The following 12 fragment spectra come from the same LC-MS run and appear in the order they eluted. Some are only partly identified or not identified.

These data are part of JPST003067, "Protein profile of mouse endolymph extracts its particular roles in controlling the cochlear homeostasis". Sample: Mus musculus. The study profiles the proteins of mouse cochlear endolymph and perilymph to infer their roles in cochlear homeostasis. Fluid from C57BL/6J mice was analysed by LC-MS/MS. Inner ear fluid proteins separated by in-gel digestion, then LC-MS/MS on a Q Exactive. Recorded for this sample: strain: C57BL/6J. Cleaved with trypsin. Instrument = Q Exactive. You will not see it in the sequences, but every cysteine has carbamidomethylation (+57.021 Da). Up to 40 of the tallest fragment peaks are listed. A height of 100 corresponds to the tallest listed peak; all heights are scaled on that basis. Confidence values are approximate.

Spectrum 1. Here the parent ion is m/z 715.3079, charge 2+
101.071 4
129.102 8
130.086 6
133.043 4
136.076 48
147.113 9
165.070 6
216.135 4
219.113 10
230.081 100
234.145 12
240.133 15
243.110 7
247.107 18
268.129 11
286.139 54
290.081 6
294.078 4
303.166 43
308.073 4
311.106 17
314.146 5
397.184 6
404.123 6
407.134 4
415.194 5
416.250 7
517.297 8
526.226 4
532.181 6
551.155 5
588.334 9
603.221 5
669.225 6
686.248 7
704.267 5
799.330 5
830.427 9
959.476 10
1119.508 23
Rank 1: YM[Oxidation]CENQATIS[Dehydrated]SK [medium, 80%]; YM[Oxidation]CENQATISS[Dehydrated]K [very low, 5%]
Too few site-determining ions to place the modification firmly.
Organism: Mus musculus
What each peak is (top candidate): {"101.07": "immonium Q", "129.10": "y1-H2O", "130.09": "y1-NH3", "133.04": "immonium C(cam)", "136.08": "immonium Y", "147.11": "y1", "216.14": "y2-H2O", "234.15": "y2", "243.11": "internal NQ", "247.11": "b2-CH4SO", "286.14": "y3-NH3", "290.08": "internal CE", "303.17": "y3", "308.07": "internal M[Oxidation]C", "311.11": "b2", "314.15": "internal NQA", "404.12": "internal CEN", "407.13": "b3-CH4SO", "415.19": "internal NQAT", "416.25": "y4", "517.30": "y5", "532.18": "internal CENQ", "551.16": "internal M[Oxidation]CEN", "588.33": "y6", "959.48": "y9", "1119.51": "y10"}

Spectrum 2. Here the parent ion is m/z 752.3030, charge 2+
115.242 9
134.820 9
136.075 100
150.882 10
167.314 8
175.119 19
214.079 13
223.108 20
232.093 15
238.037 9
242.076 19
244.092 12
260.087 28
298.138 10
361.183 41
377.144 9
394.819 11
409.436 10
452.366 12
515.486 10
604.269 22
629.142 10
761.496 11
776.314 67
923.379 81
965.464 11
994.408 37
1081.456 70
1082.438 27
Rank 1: DGSYSAFGDQN[Deamidated]GER [high, 98%]
What each peak is: {"136.08": "immonium Y", "175.12": "y1", "232.09": "a3", "242.08": "b3-H2O", "244.09": "internal DQ", "260.09": "b3", "361.18": "y3", "604.27": "y5", "776.31": "y7", "923.38": "y8", "994.41": "y9", "1081.46": "y10"}

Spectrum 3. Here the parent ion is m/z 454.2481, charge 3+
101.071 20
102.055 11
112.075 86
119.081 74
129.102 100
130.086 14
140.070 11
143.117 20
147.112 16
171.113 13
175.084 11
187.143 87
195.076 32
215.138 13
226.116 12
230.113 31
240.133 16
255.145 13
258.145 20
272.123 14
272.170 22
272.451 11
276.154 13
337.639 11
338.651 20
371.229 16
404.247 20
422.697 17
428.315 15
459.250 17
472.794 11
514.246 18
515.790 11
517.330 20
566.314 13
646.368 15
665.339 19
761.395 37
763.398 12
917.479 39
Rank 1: TQTLK[Formyl]DELKEK [fairly high, 90%]
Organism: Mus musculus
What each peak is: {"101.07": "immonium Q", "102.06": "immonium E", "129.10": "y1-H2O", "130.09": "y1-NH3", "147.11": "y1", "230.11": "b2", "258.15": "y2-H2O", "276.15": "y2", "371.23": "internal TLK[Formyl]", "404.25": "y3", "422.70": "b7++", "459.25": "y7++", "514.25": "internal LK[Formyl]DE", "515.79": "y8++", "517.33": "y4", "566.31": "y9++", "646.37": "y5", "761.40": "y6", "917.48": "y7"}

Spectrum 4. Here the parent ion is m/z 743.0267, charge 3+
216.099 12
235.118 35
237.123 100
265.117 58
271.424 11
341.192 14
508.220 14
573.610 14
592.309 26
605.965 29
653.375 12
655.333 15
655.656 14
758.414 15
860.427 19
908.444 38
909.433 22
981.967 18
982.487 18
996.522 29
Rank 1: TYFPHFDVSHGSAQVK[Formyl]GHGK [very low, 35%]
What each peak is: {"216.10": "internal GSA", "235.12": "internal PH", "237.12": "a2", "265.12": "b2", "341.19": "y3", "605.97": "y17+++", "653.38": "y6", "908.44": "y17++", "981.97": "y18++", "996.52": "y10"}

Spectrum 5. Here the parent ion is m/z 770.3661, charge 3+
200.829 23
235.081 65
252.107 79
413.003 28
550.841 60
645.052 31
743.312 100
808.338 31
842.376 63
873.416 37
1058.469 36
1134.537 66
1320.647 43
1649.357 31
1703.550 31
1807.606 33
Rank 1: NHYQAEVFSVNFAES[Dehydrated]EEAKK [very low, 15%]; NHYQAEVFSVNFAE[Dehydrated]SEEAKK [very low, 10%]; NHYQAEVFSVNFAESE[Dehydrated]EAKK [very low, 10%]; NHYQAEVFSVNFAESEE[Dehydrated]AKK [very low, 10%]
Too few site-determining ions to place the modification firmly.
What each peak is (top candidate): {"235.08": "b2-NH3", "252.11": "b2", "743.31": "b6", "842.38": "b7", "873.42": "y8", "1058.47": "b9-H2O", "1134.54": "y10", "1320.65": "y12"}

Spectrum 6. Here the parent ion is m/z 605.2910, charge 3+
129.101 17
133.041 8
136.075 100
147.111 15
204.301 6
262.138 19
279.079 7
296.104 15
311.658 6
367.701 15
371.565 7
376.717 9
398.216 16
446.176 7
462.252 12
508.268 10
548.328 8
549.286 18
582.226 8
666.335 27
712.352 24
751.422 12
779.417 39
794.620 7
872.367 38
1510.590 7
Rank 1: FIHGPNLYCYSSIDK [high, 99%]
Organism: Mus musculus
What each peak is: {"129.10": "y1-H2O", "133.04": "immonium C(cam)", "136.08": "immonium Y", "147.11": "y1", "262.14": "y2", "398.22": "b3", "462.25": "y4", "549.29": "y5", "666.34": "b6", "712.35": "y6", "751.42": "a7", "779.42": "b7", "872.37": "y7"}

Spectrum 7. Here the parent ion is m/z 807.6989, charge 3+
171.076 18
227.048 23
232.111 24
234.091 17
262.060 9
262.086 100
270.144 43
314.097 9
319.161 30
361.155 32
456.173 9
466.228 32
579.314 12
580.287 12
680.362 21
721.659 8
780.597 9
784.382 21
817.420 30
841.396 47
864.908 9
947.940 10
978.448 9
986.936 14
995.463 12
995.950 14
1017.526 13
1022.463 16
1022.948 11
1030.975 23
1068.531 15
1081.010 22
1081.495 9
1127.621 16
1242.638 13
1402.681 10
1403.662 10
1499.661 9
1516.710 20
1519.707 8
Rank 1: TCVADESAANCDKS[Dehydrated]LHTLFGDK [low, 45%]; TCVADESAANCD[Dehydrated]KSLHTLFGDK [very low, 15%]
Too few site-determining ions to place the modification firmly.
What each peak is (top candidate): {"234.09": "a2", "262.09": "b2", "319.16": "y3", "361.16": "b3", "466.23": "y4", "579.31": "y5", "680.36": "y6", "817.42": "y7", "864.91": "y16-NH3++", "986.94": "y18-NH3++", "995.46": "y18++", "1022.46": "y19-NH3++", "1030.98": "y19++", "1127.62": "y10", "1242.64": "y11", "1402.68": "y12", "1516.71": "y13"}

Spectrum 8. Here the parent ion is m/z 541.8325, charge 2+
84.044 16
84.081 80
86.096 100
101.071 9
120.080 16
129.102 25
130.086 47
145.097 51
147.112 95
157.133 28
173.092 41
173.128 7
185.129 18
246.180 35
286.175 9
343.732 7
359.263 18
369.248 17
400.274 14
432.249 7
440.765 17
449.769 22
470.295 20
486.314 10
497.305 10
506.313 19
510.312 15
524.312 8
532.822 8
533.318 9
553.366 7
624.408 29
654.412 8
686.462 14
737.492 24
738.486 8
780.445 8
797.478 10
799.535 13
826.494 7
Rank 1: KQTALAE[Dehydrated]LVK [medium, 75%]; KQT[Dehydrated]ALAELVK [very low, 10%]
Too few site-determining ions to place the modification firmly.
Organism: Mus musculus
What each peak is (top candidate): {"84.04": "immonium Q-NH3", "84.08": "immonium K-NH3", "86.10": "immonium L/I", "101.07": "immonium Q", "129.10": "y1-H2O", "130.09": "y1-NH3", "147.11": "y1", "246.18": "y2", "286.18": "internal TAL", "359.26": "y3", "470.30": "y4", "524.31": "b5-H2O", "532.82": "prec-H2O++", "533.32": "prec-NH3++", "654.41": "y6", "826.49": "y8"}

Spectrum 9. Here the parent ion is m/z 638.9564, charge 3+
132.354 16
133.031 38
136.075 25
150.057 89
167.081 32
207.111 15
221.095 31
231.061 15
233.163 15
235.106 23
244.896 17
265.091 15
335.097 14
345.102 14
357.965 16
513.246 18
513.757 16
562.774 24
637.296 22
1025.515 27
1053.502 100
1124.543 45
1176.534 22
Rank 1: DDNPSLPPFERPEAEAM [fairly high, 90%]
Organism: Mus musculus
What each peak is: {"150.06": "y1", "221.10": "y2", "231.06": "b2", "345.10": "b3", "637.30": "y11++", "1176.53": "y10"}

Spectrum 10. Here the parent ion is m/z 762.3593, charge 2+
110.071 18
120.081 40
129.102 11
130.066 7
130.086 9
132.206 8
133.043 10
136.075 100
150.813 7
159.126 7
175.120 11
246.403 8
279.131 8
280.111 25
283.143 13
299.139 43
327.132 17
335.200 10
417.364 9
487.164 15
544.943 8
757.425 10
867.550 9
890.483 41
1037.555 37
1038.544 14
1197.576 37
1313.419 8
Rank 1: YYCFQGNK[Formyl]FLR [very low, 35%]
What each peak is: {"120.08": "immonium F", "133.04": "immonium C(cam)", "136.08": "immonium Y", "175.12": "y1", "299.14": "a2", "327.13": "b2", "487.16": "b3", "890.48": "y7", "1037.56": "y8", "1197.58": "y9"}

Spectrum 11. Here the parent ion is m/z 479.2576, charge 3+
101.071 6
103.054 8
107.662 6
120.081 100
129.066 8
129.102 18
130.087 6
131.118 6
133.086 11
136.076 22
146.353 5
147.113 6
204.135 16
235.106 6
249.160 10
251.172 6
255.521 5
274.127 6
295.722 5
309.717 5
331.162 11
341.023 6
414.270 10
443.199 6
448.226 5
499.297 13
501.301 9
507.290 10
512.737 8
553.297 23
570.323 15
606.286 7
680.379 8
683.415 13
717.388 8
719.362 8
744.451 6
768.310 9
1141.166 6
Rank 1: SKDFQLFS[Dehydrated]SPLGK [fairly high, 85%]
Organism: Mus musculus
What each peak is: {"101.07": "immonium Q", "120.08": "immonium F", "129.10": "y1-H2O", "130.09": "y1-NH3", "147.11": "y1", "204.14": "y2", "331.16": "b3", "414.27": "y4", "501.30": "y5", "553.30": "y10++", "570.32": "y6", "606.29": "b5", "717.39": "y7", "719.36": "b6"}

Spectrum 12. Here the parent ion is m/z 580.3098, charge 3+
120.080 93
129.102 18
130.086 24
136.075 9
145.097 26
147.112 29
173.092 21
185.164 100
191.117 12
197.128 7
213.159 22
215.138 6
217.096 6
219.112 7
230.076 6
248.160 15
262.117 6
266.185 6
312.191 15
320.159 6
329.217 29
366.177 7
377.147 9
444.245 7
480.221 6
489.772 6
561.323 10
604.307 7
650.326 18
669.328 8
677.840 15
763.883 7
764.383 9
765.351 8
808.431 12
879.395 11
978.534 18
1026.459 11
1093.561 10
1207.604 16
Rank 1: VITAFNDGLNHLDS[Dehydrated]LK [fairly high, 85%]
What each peak is: {"120.08": "immonium F", "129.10": "y1-H2O", "130.09": "y1-NH3", "145.10": "internal TA-CO", "147.11": "y1", "173.09": "internal TA", "185.16": "a2", "191.12": "internal AF-CO", "197.13": "internal IT-H2O", "213.16": "b2", "215.14": "internal IT", "219.11": "internal AF", "230.08": "internal ND", "262.12": "internal FN", "312.19": "y3-NH3", "320.16": "internal TAF", "329.22": "y3", "366.18": "internal HLD", "377.15": "internal FND", "444.25": "y4", "480.22": "internal NHLD", "489.77": "y9++", "604.31": "y11++", "669.33": "y12-NH3++", "677.84": "y12++", "763.88": "y14++", "764.38": "y14++ iso1", "808.43": "y7", "978.53": "y9", "1093.56": "y10", "1207.60": "y11"}